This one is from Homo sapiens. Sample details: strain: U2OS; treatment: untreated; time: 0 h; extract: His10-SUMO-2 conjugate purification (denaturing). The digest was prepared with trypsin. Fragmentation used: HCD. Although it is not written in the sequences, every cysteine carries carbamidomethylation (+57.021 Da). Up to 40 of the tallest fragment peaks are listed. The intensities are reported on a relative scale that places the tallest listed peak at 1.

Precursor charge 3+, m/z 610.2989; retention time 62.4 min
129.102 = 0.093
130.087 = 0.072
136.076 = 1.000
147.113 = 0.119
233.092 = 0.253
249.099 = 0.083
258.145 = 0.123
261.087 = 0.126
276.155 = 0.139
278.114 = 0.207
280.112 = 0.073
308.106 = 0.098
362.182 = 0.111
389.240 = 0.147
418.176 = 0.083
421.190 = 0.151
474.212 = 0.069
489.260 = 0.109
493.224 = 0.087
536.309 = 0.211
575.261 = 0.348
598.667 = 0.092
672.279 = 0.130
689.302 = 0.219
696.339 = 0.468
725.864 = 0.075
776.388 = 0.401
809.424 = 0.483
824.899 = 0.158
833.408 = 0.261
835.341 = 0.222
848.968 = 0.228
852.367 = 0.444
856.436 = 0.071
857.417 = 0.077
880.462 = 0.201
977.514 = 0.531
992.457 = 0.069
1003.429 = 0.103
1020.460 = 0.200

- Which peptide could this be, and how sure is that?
  YNTMRADPALCFLEK
Assignment confidence: high, 99%

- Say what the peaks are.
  {"129.102": "y1-H2O+", "130.087": "y1-NH3+", "136.076": "immonium Y", "147.113": "y1+", "258.145": "y2-H2O+", "261.087": "b2-NH3+", "276.155": "y2+", "278.114": "b2+", "280.112": "int CF-CO", "308.106": "int CF", "389.240": "y3+", "418.176": "b7-NH3++", "421.190": "int LCF", "474.212": "int MRAD", "489.260": "y8++", "536.309": "y4+", "696.339": "y5+", "725.864": "y12++", "776.388": "y13++", "809.424": "y6+", "824.899": "y14-NH3++", "833.408": "y14++", "835.341": "b7-NH3+", "852.367": "b7+", "880.462": "y7+", "977.514": "y8+", "992.457": "a9+", "1003.429": "b9-NH3+", "1020.460": "b9+"}

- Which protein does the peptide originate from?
  Chromodomain-helicase-DNA-binding protein 8 (CHD8, Q9HCK8), residues 1645 to 1659.

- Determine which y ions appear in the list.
  y1, y2, y3, y4, y5, y6, y7, y8, y12, y13 and y14.